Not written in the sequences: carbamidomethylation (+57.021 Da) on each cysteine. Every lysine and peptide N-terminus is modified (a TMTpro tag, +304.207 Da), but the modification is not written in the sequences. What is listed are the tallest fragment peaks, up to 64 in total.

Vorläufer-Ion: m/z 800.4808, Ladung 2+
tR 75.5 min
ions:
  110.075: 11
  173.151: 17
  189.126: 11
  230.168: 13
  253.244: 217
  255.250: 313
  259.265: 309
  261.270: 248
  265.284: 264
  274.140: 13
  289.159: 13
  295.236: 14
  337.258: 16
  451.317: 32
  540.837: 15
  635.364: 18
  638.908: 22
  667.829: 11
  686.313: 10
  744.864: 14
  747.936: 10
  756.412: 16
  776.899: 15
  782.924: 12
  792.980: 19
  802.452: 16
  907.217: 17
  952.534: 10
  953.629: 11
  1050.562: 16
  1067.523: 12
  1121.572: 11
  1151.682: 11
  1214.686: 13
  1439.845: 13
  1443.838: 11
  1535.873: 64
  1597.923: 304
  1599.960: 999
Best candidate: SGSVSQSIVK
Confidence in the match: 0.90
Explained intensity: 34%; Bonds covered: 4 of 9; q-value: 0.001; Measured neutral mass: 1598.947 Da
Peak assignments:
451.317,y1
635.364,b4
1050.562,b8
1151.682,y8
1599.960,parent

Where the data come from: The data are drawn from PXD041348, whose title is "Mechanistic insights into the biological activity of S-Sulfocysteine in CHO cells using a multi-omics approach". Taxon: Cricetulus griseus. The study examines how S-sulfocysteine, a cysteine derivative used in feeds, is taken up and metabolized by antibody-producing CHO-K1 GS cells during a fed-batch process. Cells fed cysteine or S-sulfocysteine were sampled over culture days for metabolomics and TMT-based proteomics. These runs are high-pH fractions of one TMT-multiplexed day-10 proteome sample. Protein cleavage by trypsin. The data come from timsTOF Pro.